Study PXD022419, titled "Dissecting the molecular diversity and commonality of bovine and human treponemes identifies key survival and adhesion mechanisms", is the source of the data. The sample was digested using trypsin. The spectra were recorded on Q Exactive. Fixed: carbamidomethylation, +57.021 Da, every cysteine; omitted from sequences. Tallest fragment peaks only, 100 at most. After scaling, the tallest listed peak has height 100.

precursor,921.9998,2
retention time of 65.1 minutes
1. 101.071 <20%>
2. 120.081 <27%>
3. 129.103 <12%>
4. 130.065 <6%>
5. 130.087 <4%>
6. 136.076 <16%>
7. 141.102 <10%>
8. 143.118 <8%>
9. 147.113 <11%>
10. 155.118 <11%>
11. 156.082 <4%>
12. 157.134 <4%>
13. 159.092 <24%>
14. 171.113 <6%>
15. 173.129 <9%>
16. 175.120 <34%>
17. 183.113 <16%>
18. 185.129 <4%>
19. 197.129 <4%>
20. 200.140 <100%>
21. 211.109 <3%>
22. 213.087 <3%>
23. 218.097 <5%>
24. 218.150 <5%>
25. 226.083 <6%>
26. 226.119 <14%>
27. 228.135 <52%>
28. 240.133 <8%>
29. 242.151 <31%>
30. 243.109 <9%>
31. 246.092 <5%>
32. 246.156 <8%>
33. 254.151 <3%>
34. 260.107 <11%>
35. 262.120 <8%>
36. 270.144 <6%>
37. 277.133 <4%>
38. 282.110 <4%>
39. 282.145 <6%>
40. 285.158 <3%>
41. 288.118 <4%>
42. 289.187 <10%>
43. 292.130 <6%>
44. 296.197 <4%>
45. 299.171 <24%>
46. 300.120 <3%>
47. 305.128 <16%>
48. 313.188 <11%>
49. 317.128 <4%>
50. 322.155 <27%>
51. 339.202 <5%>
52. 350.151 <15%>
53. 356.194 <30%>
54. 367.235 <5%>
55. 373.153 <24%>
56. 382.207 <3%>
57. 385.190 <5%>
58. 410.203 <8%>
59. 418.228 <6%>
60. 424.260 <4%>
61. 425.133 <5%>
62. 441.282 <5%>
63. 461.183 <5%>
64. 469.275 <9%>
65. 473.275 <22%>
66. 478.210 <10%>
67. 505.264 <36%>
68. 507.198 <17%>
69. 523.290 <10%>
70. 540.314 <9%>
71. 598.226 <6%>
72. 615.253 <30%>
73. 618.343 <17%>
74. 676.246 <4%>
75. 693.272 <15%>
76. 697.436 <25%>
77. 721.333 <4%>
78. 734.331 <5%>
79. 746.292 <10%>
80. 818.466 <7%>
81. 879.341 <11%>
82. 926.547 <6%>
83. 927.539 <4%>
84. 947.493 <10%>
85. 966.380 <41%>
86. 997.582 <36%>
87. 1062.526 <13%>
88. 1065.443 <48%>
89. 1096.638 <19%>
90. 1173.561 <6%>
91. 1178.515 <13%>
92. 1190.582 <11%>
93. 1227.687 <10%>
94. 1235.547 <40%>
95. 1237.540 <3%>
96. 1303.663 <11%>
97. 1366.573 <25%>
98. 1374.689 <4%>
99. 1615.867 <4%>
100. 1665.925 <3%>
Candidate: NIAGLALQDESLISEAAK (near certain)
Modifications: none
Chemical formula: C79H135N21O29
Calculated mass: 1841.9735 Da
Error: +6.3 ppm
Explained intensity: 37%
Bonds covered: 15 of 17
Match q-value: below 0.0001
Measured neutral mass: 1841.985 Da
Stretches of unproven order: N1-I2, S11-L12
Annotation: 147.113 -> y1, 218.150 -> y2, 289.187 -> y3, 418.228 -> y4, 505.264 -> y5, 618.343 -> y6, 818.466 -> y8, 947.493 -> y9, 1062.526 -> y10, 1190.582 -> y11, 1303.663 -> y12, 1374.689 -> y13, 1615.867 -> y16, 228.135 -> b2, 299.171 -> b3, 356.194 -> b4, 469.275 -> b5, 540.314 -> b6, 129.103 -> y1-H2O, 130.087 -> y1-NH3, 1173.561 -> y11-NH3, 211.109 -> b2-NH3, 282.145 -> b3-NH3, 523.290 -> b6-NH3, 200.140 -> a2, 441.282 -> a5, 242.151 -> int(IAG), 288.118 -> int(SEA), 313.188 -> int(ALQ), 101.071 -> imm Q
Further peaks fit a co-eluting peptide: WYQMGIVSWGEGCDR (2+), giving 175.120 -> y1, 350.151 -> b2, 478.210 -> b3, 507.198 -> y4, 879.341 -> y7, 966.380 -> y8, 1065.443 -> y9, 1235.547 -> y11